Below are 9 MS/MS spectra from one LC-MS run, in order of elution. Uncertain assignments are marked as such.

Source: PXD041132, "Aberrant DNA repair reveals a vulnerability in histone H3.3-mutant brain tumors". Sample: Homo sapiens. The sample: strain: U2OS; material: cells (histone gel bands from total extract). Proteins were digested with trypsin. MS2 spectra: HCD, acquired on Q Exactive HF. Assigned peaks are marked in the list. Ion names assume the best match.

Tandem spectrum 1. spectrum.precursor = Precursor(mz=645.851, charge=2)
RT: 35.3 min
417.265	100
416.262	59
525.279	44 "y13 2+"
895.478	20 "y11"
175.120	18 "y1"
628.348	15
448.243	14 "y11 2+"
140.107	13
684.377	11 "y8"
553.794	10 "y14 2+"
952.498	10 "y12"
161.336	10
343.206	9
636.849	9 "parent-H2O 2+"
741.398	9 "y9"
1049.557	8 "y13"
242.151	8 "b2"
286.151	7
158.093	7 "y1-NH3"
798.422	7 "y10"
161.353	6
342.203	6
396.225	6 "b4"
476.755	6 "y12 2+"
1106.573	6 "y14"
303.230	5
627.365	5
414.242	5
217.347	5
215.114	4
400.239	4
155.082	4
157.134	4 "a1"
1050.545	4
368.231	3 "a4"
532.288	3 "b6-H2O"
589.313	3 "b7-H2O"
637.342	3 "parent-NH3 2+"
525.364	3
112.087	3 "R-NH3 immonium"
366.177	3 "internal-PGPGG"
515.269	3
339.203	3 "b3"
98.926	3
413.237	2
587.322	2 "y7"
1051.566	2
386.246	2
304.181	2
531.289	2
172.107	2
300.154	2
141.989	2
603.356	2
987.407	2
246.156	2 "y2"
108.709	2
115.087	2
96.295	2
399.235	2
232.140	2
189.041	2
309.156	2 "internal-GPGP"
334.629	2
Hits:
- K(+56.03)GPGPGGPGGAGVAR [90%]
Mods: propionylation on K1 | Intensity explained: 42% | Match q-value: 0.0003

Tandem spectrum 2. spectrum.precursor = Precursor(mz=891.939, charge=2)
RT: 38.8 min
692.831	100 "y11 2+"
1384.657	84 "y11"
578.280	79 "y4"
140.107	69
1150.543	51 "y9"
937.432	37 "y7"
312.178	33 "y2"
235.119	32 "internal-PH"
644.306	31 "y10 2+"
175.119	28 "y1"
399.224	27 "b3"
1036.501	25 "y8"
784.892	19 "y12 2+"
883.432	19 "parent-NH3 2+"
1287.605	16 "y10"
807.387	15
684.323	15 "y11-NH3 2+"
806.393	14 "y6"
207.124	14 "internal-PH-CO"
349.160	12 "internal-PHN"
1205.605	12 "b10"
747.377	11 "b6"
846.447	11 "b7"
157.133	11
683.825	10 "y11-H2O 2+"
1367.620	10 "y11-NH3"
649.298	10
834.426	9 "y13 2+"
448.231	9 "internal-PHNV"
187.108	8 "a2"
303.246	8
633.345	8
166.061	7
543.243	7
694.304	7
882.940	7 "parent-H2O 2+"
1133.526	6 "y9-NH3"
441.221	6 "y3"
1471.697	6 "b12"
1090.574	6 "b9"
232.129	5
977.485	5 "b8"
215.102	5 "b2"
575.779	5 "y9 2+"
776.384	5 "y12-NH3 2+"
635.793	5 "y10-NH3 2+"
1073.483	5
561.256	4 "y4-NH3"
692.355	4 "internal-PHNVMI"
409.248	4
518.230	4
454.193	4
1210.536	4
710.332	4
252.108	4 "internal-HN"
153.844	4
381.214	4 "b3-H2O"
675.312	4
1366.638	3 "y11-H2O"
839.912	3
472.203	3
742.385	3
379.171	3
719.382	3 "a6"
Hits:
- DVK(+56.03)PHNVMIDHEHR [90%]
Mods: propionylation on K3 | Intensity explained: 81% | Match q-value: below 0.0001

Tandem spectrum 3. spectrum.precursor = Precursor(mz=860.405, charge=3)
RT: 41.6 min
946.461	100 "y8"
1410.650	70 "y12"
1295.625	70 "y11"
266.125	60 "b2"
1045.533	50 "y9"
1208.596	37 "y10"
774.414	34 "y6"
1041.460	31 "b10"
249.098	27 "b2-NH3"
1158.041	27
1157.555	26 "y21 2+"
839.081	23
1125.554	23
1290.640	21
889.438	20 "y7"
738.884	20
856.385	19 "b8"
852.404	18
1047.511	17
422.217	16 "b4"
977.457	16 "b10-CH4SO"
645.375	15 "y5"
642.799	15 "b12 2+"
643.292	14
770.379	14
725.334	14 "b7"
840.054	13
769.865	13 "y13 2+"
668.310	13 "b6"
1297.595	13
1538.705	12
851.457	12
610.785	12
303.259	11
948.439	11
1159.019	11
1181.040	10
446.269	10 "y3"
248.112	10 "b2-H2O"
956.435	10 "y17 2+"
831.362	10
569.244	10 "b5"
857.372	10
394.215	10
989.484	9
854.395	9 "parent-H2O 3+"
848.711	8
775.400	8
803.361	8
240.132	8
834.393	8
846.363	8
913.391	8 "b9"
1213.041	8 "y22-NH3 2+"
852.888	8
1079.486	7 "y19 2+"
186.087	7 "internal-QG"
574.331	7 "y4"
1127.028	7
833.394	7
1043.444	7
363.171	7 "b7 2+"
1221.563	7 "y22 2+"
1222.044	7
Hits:
- HQGVM(+15.99)VGMGQKDSYVGDEAQSK(+56.03)R [90%]
Mods: oxidation on M5 and propionylation on K22 | Intensity explained: 65% | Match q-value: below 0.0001

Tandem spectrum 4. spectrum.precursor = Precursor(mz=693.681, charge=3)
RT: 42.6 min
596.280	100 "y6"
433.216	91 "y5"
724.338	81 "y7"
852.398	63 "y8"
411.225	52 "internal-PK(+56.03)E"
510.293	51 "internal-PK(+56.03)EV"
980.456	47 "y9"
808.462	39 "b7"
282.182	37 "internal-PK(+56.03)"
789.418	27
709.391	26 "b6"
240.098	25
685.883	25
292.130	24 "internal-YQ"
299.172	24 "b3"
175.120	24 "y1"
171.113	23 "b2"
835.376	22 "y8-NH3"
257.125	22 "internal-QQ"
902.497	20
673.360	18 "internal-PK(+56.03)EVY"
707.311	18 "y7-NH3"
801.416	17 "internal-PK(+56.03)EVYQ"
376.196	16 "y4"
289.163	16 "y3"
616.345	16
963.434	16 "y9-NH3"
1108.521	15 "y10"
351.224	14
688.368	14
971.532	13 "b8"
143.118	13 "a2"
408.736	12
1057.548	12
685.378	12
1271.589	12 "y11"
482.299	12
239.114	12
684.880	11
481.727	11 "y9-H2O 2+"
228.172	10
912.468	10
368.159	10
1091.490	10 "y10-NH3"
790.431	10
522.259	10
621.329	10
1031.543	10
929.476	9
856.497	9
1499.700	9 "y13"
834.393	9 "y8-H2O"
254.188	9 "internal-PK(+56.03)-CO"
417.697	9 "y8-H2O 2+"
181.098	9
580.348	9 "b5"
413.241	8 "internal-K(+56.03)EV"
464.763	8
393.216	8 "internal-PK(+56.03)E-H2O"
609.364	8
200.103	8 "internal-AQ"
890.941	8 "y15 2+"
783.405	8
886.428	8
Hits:
- VAQPK(+56.03)EVYQQQQYGSGGR [90%]
Mods: propionylation on K5 | Intensity explained: 74% | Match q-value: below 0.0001

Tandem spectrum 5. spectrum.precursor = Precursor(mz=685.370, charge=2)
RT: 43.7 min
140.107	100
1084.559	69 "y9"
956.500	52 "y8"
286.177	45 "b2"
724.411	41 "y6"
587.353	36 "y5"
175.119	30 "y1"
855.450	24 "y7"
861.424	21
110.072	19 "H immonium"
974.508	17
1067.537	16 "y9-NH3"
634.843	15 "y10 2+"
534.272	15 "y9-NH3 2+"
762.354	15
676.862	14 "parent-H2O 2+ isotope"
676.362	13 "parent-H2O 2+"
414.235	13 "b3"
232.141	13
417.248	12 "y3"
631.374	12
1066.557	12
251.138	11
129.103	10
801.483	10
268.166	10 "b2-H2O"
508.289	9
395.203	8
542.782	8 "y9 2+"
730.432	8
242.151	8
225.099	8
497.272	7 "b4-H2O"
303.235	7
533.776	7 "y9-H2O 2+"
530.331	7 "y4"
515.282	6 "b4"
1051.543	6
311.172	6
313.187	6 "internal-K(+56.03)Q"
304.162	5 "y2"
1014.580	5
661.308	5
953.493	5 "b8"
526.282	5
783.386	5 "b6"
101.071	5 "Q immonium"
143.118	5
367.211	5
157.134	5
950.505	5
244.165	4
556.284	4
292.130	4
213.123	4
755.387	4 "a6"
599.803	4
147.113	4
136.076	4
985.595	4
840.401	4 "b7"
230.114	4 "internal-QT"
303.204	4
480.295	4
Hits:
- TK(+56.03)QTMHGILER [90%]
Mods: propionylation on K2 | Intensity explained: 58% | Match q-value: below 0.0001

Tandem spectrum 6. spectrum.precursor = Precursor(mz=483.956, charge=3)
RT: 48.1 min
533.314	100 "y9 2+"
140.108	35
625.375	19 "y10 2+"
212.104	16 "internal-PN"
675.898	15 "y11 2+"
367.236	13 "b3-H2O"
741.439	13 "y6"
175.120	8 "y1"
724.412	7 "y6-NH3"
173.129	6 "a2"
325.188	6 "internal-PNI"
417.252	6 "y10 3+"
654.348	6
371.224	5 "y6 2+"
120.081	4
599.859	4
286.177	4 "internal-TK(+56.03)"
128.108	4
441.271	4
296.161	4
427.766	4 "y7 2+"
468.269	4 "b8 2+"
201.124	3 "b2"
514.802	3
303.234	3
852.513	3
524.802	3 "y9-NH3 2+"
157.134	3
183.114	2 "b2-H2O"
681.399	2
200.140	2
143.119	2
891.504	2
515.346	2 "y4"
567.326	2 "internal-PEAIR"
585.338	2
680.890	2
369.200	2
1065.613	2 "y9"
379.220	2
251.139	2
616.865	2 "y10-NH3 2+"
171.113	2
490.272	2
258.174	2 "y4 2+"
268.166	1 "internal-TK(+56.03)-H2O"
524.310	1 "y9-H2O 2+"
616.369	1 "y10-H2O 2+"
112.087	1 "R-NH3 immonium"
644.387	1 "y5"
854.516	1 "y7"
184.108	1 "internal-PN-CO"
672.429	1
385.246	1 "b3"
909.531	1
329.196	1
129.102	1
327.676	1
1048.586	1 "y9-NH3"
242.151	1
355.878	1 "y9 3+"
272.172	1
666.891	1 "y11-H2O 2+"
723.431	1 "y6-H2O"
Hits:
- VTK(+56.03)PNIPEAIRR [90%]
Mods: propionylation on K3 | Intensity explained: 71% | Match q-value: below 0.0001

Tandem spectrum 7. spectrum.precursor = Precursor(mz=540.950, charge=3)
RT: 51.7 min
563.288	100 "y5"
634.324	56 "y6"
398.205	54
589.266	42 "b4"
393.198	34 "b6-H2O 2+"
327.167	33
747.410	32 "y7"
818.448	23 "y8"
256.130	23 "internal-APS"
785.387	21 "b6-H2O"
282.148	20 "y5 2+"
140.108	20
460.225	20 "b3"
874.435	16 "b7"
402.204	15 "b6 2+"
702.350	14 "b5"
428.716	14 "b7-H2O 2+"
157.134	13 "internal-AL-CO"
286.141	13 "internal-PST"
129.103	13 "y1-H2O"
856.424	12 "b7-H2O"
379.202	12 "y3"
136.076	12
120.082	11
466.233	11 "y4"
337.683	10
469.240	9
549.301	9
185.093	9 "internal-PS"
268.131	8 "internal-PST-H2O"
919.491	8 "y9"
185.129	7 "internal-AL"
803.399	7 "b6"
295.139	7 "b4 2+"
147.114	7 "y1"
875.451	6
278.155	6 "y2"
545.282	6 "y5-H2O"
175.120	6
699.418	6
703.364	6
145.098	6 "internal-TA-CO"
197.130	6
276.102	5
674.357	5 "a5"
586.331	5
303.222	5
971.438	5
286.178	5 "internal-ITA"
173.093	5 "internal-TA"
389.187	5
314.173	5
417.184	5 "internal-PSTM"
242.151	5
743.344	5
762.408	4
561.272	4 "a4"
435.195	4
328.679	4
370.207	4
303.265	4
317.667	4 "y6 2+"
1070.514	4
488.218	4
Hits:
- MQK(+72.02)EITALAPSTMK [55%]

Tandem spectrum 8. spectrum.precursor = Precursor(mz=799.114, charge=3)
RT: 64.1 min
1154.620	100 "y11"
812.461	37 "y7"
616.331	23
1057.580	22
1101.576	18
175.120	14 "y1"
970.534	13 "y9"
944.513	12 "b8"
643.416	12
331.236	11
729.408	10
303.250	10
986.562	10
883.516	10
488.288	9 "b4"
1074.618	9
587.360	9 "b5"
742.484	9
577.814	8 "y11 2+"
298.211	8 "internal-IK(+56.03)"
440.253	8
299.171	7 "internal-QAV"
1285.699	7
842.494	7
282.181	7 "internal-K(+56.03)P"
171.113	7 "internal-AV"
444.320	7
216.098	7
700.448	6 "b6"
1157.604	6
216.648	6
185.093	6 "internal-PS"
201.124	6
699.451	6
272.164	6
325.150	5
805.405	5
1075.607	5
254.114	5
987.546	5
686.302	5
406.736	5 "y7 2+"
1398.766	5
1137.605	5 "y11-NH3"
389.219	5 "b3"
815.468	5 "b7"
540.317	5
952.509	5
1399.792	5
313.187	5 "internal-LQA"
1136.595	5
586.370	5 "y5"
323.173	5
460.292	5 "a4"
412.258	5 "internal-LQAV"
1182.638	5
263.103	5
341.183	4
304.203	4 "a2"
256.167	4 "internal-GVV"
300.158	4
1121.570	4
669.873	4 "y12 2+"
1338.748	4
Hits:
- K(+56.03)FGVVLDEIK(+56.03)PSSAPELQAVR [85%]
- (+56.03)-KFGVVLDEIK(+56.03)PSSAPELQAVR [5%]
Too few site-determining ions to place the modification firmly.
Mods: propionylation on K1 and propionylation on K10 | Intensity explained: 50% | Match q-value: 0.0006

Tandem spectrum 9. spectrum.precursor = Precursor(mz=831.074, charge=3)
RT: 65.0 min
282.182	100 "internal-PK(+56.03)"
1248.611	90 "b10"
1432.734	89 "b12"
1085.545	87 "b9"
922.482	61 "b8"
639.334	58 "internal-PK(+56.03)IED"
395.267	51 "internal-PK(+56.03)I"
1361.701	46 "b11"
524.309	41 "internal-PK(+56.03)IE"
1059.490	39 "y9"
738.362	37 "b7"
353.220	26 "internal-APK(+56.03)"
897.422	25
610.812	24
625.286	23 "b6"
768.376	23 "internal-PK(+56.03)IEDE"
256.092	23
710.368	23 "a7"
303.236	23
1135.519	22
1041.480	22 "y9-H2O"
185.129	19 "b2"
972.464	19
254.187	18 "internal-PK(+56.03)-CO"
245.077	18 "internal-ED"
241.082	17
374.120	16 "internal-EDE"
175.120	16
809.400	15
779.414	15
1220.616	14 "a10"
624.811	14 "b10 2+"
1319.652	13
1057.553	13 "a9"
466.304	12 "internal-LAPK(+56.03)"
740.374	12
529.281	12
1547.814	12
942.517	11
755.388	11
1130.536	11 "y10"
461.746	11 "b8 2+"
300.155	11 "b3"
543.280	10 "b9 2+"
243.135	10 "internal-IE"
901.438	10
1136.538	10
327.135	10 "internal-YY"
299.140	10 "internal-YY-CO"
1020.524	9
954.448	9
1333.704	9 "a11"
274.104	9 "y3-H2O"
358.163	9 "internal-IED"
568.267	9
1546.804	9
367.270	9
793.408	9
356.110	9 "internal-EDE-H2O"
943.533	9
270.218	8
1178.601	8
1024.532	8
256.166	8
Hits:
- IADMGHLK(+56.03)YYLAPK(+56.03)IEDEEGS [40%]